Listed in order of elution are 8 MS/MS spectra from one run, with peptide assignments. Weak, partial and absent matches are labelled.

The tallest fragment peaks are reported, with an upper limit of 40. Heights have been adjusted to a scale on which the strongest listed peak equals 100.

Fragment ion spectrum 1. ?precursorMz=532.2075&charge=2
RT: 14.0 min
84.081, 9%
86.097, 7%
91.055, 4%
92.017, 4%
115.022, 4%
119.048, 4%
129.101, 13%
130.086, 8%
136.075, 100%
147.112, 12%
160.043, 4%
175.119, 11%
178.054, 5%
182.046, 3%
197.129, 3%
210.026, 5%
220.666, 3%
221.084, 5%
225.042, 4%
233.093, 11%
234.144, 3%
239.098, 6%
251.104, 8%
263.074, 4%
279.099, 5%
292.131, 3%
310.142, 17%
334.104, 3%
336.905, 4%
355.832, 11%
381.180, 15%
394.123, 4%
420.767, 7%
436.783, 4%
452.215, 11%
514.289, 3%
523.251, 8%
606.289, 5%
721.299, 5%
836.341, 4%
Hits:
1. YDDM[+15.9949]AAAM[+31.9898]K (fairly high, 90%)
Chemical formula: C42H66N10O18S2; Theoretical neutral mass: 1062.3998 Da; Precursor neutral mass: 1062.400 Da; Residues whose order the peaks leave open: Y1-D2
What each peak is:
mz,ion
84.081,imm. K-NH3
129.101,y1-H2O
130.086,y1-NH3
136.075,imm. Y
147.112,y1
251.104,a2
279.099,b2
292.131,y2-H2O
310.142,y2
334.104,int(DM[+15.9949]A)
381.180,y3
394.123,b3
452.215,y4
523.251,y5
606.289,y6-CH4SO
836.341,y8-CH4SO

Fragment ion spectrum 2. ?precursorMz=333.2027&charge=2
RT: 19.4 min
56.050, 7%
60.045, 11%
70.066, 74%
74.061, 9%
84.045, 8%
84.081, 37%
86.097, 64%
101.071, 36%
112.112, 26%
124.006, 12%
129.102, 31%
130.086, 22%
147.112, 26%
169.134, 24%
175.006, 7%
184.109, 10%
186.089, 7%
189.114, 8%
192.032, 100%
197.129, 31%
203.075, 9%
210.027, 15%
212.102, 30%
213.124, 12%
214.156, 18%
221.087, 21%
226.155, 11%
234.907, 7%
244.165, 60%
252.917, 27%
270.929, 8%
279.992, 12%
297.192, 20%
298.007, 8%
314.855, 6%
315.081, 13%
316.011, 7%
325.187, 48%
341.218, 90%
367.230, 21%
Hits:
1. [+26.0157]-AGLGPPK (fairly high, 85%)
Theoretical neutral mass: 664.3908 Da; Species: Mus musculus; Precursor neutral mass: 664.391 Da; Residues whose order the peaks leave open: A1-G4
What each peak is:
mz,ion
70.066,imm. P
84.081,imm. K-NH3
86.097,imm. L/I
129.102,y1-H2O
130.086,y1-NH3
147.112,y1
226.155,y2-H2O
244.165,y2
297.192,a4
325.187,b4
341.218,y3

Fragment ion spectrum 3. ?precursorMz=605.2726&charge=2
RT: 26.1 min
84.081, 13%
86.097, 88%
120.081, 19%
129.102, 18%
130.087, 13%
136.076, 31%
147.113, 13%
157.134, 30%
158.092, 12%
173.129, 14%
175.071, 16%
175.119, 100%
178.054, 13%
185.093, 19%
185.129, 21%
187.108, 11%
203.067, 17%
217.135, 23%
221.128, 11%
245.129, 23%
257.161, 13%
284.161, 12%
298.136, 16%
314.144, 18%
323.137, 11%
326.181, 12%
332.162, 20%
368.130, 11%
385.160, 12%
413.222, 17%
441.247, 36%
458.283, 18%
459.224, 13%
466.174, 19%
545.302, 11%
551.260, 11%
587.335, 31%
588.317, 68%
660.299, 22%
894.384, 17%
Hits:
1. DSLSFSNTNN[-17.0265]K (very low, 35%)
2. DSLSFSNTN[-17.0265]NK (very low, 35%)
3. DSLSFSN[-17.0265]TNNK (very low, 5%)
These differ only in where the modification sits.
Precursor neutral mass: 1208.531 Da
What each peak is (best match):
mz,ion
84.081,imm. K-NH3
86.097,imm. L/I
120.081,imm. F
129.102,y1-H2O
130.087,y1-NH3
147.113,y1
175.071,a2
203.067,b2
298.136,b3-H2O
459.224,y4
660.299,y6
894.384,y8

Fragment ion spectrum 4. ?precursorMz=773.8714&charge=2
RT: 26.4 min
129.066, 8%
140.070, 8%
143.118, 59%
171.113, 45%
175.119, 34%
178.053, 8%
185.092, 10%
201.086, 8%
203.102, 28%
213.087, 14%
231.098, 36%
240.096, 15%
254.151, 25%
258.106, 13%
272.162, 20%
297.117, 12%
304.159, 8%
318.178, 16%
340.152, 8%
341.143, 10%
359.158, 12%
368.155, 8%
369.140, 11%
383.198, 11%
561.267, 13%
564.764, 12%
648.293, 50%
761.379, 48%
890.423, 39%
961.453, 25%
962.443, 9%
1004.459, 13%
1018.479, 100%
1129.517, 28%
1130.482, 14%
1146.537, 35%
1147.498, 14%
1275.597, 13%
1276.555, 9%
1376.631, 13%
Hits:
1. AVTEQGAELSNEE[+14.0157]R (low, 55%)
2. AVTEQGAELSNE[+14.0157]ER (very low, 35%)
These differ only in where the modification sits.
Species: Mus musculus; Precursor neutral mass: 1545.728 Da
What each peak is (best match):
mz,ion
129.066,int(GA)
143.118,a2
171.113,b2
175.119,y1
201.086,int(AE)
203.102,int(TE-CO)
213.087,int(TE-H2O)
231.098,int(TE)
240.096,int(EQ-H2O)
254.151,b3-H2O
258.106,int(EQ)
272.162,b3
318.178,y2
341.143,int(TEQ-H2O)
359.158,int(TEQ)
383.198,b4-H2O
561.267,y4
564.764,y10-H2O++
648.293,y5
761.379,y6
890.423,y7
961.453,y8
1018.479,y9
1129.517,y10-NH3
1146.537,y10
1275.597,y11
1376.631,y12

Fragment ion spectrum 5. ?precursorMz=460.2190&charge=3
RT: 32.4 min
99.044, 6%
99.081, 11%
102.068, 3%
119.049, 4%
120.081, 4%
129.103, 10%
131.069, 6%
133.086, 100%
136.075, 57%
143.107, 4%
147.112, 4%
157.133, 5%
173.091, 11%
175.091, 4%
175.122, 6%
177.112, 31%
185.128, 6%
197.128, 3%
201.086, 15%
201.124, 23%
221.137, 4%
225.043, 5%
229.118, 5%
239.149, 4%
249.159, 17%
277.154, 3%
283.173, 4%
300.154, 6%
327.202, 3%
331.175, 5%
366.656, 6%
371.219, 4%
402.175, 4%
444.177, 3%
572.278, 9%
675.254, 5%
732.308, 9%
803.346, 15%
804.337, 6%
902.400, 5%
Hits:
1. YLAEVAC[+57.0215]GDD[-18.0106]RK (low, 45%)
2. YLAEVAC[+57.0215]GD[-18.0106]DRK (low, 45%)
These differ only in where the modification sits.
Species: Mus musculus; Precursor neutral mass: 1377.635 Da
What each peak is (best match):
mz,ion
129.103,y1-H2O
136.075,imm. Y
147.112,y1
249.159,a2
277.154,b2
300.154,int(AEV)
366.656,y6++
402.175,y7++
572.278,y5
732.308,y6
803.346,y7
902.400,y8

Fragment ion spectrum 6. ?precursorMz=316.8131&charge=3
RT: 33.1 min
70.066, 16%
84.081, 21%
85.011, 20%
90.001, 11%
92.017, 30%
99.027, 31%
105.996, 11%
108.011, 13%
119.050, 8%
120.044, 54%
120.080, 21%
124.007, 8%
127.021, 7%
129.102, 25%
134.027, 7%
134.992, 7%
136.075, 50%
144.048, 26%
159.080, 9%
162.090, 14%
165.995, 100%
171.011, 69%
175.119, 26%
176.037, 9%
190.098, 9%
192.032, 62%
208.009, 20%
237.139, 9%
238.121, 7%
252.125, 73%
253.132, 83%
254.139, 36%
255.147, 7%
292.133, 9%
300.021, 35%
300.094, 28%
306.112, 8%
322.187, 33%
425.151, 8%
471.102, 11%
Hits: not identified
Precursor neutral mass: 947.417 Da

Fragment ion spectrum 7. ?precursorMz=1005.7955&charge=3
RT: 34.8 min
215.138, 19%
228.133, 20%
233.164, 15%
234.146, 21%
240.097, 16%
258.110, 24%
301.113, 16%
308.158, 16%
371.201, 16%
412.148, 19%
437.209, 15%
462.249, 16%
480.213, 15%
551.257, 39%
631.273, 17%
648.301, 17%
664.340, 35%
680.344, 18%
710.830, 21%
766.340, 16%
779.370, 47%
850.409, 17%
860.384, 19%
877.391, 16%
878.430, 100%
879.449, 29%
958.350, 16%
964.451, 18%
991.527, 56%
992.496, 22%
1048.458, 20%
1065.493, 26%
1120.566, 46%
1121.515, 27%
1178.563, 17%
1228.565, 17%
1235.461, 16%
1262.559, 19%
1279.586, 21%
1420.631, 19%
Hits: no confident match
Precursor neutral mass: 3014.365 Da

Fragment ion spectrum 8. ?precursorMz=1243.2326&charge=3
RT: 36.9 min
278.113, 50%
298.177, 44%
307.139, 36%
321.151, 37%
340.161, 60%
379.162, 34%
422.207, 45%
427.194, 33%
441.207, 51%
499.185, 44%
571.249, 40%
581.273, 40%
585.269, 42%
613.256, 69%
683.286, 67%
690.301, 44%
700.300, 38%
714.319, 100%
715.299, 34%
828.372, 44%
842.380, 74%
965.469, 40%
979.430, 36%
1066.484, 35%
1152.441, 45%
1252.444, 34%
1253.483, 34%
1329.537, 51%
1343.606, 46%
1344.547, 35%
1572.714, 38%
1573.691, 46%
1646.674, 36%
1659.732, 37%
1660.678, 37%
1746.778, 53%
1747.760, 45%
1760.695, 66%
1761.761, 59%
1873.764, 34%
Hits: unknown
Precursor neutral mass: 3726.676 Da

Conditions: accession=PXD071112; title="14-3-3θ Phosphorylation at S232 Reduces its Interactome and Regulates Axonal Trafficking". Origin (species): Mus musculus. The enzyme used for digestion was trypsin. Peptides were fragmented with HCD and the spectra were recorded on LTQ Orbitrap Velos.